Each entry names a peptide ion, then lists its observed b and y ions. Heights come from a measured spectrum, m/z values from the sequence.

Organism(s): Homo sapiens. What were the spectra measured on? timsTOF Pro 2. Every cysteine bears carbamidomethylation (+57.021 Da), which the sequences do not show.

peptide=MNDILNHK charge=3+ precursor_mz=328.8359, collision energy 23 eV
284.172 75 y2
361.118 98 b3
398.215 61 y3
427.230 80 y7(2+)
511.299 92 y4
624.383 100 y5
739.410 48 y6

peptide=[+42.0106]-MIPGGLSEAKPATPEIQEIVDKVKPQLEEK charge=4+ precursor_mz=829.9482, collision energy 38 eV
287.142 36 b2
384.195 37 b3
485.782 76 y8(2+)
607.343 48 y10(2+)
648.337 28 b13(2+)
656.877 39 y11(2+)
743.393 31 y6
841.970 44 y14(2+)
871.488 29 y7
898.512 52 y15(2+)
970.557 17 y8
1011.560 100 y17(2+)
1062.083 67 y18(2+)
1097.602 45 y19(2+)
1146.128 35 y20(2+)
1245.694 35 y22(2+)
1312.747 20 y11

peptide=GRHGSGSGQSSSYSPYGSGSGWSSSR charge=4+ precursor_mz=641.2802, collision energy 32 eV
311.651 44 y5(2+)
320.152 36 b7(2+)
349.183 38 y3
383.678 30 y7(2+)
412.188 62 y8(2+)
412.692 56 b9(2+)
436.215 89 y4
456.208 49 b10(2+)
484.215 27 y10(2+)
499.724 100 b11(2+)
543.240 35 b12(2+)
565.747 31 y11(2+)
614.273 58 y12(2+)
622.294 80 y5
624.771 90 b13(2+)
639.296 37 b7
657.789 32 y13(2+)
668.287 41 b14(2+)
679.316 20 y6
696.317 17 b8
716.814 37 b15(2+)
766.348 19 y7
798.345 26 b16(2+)
823.369 62 y8
824.376 14 b9
826.856 27 b17(2+)
870.372 40 b18(2+)
910.401 21 y9
911.408 17 b10
942.399 20 b20(2+)
962.409 5 y19(2+)
967.423 43 y10
970.910 30 b21(2+)
998.440 18 b11
1085.472 5 b12
1106.462 5 y23(2+)
1130.486 28 y11
1227.539 13 y12
1248.535 23 b13
1314.571 22 y13
1335.567 8 b14